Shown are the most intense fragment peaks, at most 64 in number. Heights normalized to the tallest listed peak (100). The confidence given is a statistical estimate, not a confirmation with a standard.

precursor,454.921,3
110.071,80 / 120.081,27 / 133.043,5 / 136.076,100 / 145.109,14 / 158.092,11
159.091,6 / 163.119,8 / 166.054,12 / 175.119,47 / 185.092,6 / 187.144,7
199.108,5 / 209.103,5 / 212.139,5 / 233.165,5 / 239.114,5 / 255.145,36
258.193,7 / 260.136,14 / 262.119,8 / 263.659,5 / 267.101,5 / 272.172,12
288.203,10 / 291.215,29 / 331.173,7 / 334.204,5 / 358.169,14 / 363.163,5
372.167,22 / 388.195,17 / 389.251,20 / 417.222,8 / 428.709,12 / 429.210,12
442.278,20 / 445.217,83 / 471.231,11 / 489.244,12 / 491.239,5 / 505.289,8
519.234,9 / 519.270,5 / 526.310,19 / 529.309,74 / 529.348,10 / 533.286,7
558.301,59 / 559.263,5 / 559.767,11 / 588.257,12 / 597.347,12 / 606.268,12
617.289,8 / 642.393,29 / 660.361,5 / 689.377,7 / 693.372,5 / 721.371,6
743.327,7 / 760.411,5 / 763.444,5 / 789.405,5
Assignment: (+144.10)-DANLYISGLPR
Confidence: 0.99
Runners-up: none close
PTMs: an iTRAQ 4-plex tag on the N-terminus
Bond coverage: 9 of 10
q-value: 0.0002
Protein: ELAV-like protein 1 (Elavl1, P70372)
Precursor neutral mass: 1361.741 Da
Peak assignments:
110.071,80 "?" / 120.081,27 "?" / 133.043,5 "?" / 136.076,100 "Y immonium" / 145.109,14 "whole tag" / 158.092,11 "y(1)-NH3"
159.091,6 "?" / 163.119,8 "?" / 166.054,12 "?" / 175.119,47 "y(1)" / 185.092,6 "?" / 187.144,7 "?"
199.108,5 "?" / 209.103,5 "?" / 212.139,5 "?" / 233.165,5 "?" / 239.114,5 "?" / 255.145,36 "y(2)-NH3"
258.193,7 "?" / 260.136,14 "b(1)" / 262.119,8 "?" / 263.659,5 "?" / 267.101,5 "?" / 272.172,12 "y(2)"
288.203,10 "?" / 291.215,29 "?" / 331.173,7 "b(2)" / 334.204,5 "?" / 358.169,14 "?" / 363.163,5 "?"
372.167,22 "?" / 388.195,17 "?" / 389.251,20 "?" / 417.222,8 "a(3)" / 428.709,12 "?" / 429.210,12 "?"
442.278,20 "y(4)" / 445.217,83 "b(3)" / 471.231,11 "?" / 489.244,12 "?" / 491.239,5 "?" / 505.289,8 "?"
519.234,9 "?" / 519.270,5 "?" / 526.310,19 "?" / 529.309,74 "y(5)" / 529.348,10 "?" / 533.286,7 "?"
558.301,59 "b(4)" / 559.263,5 "?" / 559.767,11 "?" / 588.257,12 "?" / 597.347,12 "?" / 606.268,12 "?"
617.289,8 "?" / 642.393,29 "y(6)" / 660.361,5 "?" / 689.377,7 "?" / 693.372,5 "a(5)" / 721.371,6 "b(5)"
743.327,7 "?" / 760.411,5 "?" / 763.444,5 "?" / 789.405,5 "?"

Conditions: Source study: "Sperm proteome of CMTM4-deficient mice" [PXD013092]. Sample origin: Mus musculus. Experimental condition: material: sperm; itraq mix: Cmtm4 knockout and wild type. Enzyme: trypsin. The instrument was Q Exactive.